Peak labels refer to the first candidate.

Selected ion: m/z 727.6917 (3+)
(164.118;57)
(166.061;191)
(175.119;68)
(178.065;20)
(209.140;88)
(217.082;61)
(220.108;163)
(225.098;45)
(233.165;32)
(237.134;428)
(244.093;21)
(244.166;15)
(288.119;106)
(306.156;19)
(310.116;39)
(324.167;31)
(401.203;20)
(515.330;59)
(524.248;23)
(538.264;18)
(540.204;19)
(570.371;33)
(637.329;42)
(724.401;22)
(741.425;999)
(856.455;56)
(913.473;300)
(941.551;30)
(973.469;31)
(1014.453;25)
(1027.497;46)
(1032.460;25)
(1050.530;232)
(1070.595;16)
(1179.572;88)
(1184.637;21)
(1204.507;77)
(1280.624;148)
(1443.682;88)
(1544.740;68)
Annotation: 175.119 = y1; 209.140 = a2; 217.082 = int(SE); 225.098 = int(HS); 237.134 = b2; 288.119 = int(SEA); 306.156 = b3-H2O; 310.116 = int(HGD); 324.167 = b3; 401.203 = int(SEAI); 515.330 = y4; 524.248 = b5; 637.329 = b6; 724.401 = y6-NH3; 741.425 = y6; 856.455 = y7; 913.473 = y8; 1050.530 = y9; 1179.572 = y10; 1280.624 = y11; 1443.682 = y12; 1544.740 = y13
Putative peptide: VHSEAITYTEHGDPEQVLR - confident
Modified residues: none; Elemental formula: C94H145N27O33; Bond coverage: 13 of 18; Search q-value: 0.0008; Precursor neutral mass: 2180.053 Da; Peptide ends: one end was not made by the enzyme; Stretches of unproven order: V1-H2, E4-A5, P14-E15, Q16-L18

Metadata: The biological material was derived from Schistosoma mansoni. The sample: material: esophageal fragment; time: adult, 45 days after mouse infection. Digestion was done with trypsin.